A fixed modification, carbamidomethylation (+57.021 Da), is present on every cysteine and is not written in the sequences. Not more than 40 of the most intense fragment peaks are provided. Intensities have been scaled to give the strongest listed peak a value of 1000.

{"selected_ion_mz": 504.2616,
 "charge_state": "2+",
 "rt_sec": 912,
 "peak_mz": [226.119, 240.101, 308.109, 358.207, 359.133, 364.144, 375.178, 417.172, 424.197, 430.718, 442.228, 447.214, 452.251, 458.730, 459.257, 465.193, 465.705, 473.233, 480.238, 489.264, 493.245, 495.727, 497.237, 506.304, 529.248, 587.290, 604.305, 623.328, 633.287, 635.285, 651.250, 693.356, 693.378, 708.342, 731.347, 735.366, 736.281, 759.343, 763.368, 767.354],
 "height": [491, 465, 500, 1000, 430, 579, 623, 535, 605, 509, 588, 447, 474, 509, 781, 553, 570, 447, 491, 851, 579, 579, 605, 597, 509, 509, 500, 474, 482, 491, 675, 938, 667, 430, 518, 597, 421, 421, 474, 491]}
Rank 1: NSLAYTPNK (confidence 90%)
Mods: none
Formula: C44H70N12O15
Theoretical neutral mass: 1006.5084 Da
Cleavages seen: 3 of 8
Source protein: Acetolactate synthase (ilvB, Q57CB8)
Stretches of unproven order: N1-L3, A4-Y5, P7-K9
Fragment matches:
358.207: y3
459.257: y4
693.356: y6
442.228: y4-NH3
604.305: y5-H2O
633.287: b6-NH3

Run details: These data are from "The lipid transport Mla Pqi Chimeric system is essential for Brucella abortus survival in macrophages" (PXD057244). This one is from Brucella abortus. Sample details: material: cell lysate; extract: Strep-tag affinity pull-down of MpcA (MagStrep XT beads). Cleaved with trypsin. What were the spectra measured on? timsTOF Pro.